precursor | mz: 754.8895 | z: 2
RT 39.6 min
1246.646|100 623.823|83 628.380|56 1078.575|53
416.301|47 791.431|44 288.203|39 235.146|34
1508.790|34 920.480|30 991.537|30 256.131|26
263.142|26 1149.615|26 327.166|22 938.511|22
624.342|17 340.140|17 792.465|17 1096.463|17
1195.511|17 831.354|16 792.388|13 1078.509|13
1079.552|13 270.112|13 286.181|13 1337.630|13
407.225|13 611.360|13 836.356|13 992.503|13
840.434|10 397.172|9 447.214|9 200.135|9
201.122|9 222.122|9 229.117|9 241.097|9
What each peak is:
| m/z | ion |
|---|---|
| 235.15 | a2 |
| 256.13 | int(PAS) |
| 263.14 | b2 |
| 327.17 | int(PASA) |
| 416.30 | y3 |
| 611.36 | y5-NH3 |
| 623.82 | y11 2+ |
| 628.38 | y5 |
| 791.43 | y6 |
| 920.48 | y7 |
| 991.54 | y8 |
| 1246.65 | y11 |
Peptide candidates: {"VYPASAEYPDLRK": "99%"}
PTMs: none
Formula: C69H105N17O21
Error: -1.8 ppm
Backbone bonds with an ion: 6 of 12
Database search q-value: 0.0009
Residues whose order the peaks leave open: V1-Y2, P3-S5, P9-D10, L11-K13

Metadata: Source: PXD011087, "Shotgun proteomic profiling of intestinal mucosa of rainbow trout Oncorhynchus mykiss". The sample under study is from Oncorhynchus mykiss. Proteolysis: trypsin. The instrument was TripleTOF 5600.